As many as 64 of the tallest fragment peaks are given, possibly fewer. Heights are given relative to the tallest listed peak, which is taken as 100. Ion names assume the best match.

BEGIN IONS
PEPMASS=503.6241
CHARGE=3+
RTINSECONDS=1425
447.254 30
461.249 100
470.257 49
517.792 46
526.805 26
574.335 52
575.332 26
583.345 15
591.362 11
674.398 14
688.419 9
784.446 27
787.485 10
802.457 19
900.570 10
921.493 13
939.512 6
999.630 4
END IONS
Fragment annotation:
461.249,b4-NH3
470.257,b8^2+
526.805,b9^2+
574.335,b5-NH3
575.332,int PNHIL
583.345,b10^2+
591.362,b5
674.398,int PNHILV
688.419,b6
784.446,b7-H2O
802.457,b7
939.512,b8
Best match: QHVIIPNHILVPE [confident, 99%]
Formula: C70H113N19O18; Calculated monoisotopic mass: 1507.8511 Da; Precursor mass error: -0.4 ppm; Explained intensity: 76%; Bonds covered: 6 of 12; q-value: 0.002; Precursor neutral mass: 1507.850 Da; Order not shown by the fragments: Q1-I5, V11-E13

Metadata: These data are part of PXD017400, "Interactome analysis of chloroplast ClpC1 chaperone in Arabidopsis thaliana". The sample derives from Arabidopsis thaliana. Protease for the digest: trypsin. Instrument for these spectra: Q Exactive.